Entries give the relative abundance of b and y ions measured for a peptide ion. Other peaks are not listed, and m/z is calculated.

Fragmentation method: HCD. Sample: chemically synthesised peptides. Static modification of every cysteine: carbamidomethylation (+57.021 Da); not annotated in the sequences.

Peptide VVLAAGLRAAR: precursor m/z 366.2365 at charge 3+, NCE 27
175.119 | 4 "y1"
199.144 | 7 "b2"
357.722 | 5 "y7^2+"
393.241 | 18 "y8^2+"
449.783 | 100 "y9^2+"
499.317 | 24 "y10^2+"

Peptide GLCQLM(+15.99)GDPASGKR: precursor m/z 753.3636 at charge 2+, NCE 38
171.113 | 6 "b2"
175.119 | 16 "y1"
303.214 | 2 "y2"
331.143 | 13 "b3"
360.235 | 4 "y3"
447.267 | 4 "y4"
459.202 | 2 "b4"
518.305 | 2 "y5"
588.296 | 5 "y11^2+"
615.357 | 100 "y6"
730.384 | 3 "y7"
787.406 | 14 "y8"
934.441 | 7 "y9"
1047.525 | 4 "y10"

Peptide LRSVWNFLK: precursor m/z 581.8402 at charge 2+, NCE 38
147.113 | 32 "y1"
260.197 | 13 "y2"
270.192 | 4 "b2"
321.690 | 4 "b5^2+"
357.224 | 4 "b3"
378.711 | 8 "b6^2+"
407.265 | 4 "y3"
452.245 | 2 "b7^2+"
456.293 | 19 "b4"
521.308 | 2 "y4"
642.372 | 21 "b5"
707.388 | 1 "y5"
756.415 | 100 "b6"
893.488 | 2 "y7"
903.484 | 38 "b7"
1016.568 | 5 "b8"

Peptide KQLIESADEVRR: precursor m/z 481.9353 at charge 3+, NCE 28
175.119 | 5 "y1"
215.648 | 5 "y3^2+"
257.161 | 3 "b2"
280.169 | 13 "y4^2+"
370.245 | 3 "b3"
416.717 | 13 "y7^2+"
481.239 | 15 "y8^2+"
537.781 | 28 "y9^2+"
559.331 | 5 "y4"
594.323 | 100 "y10^2+"
658.352 | 97 "y11^2+"

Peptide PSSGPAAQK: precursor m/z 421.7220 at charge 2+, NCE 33
147.113 | 22 "y1"
185.092 | 23 "b2"
257.653 | 4 "y5^2+"
272.124 | 4 "b3"
275.171 | 22 "y2"
329.146 | 9 "b4"
346.208 | 28 "y3"
417.246 | 7 "y4"
426.198 | 6 "b5"
497.235 | 13 "b6"
514.298 | 31 "y5"
568.273 | 6 "b7"
571.320 | 32 "y6"
658.352 | 53 "y7"
745.384 | 100 "y8"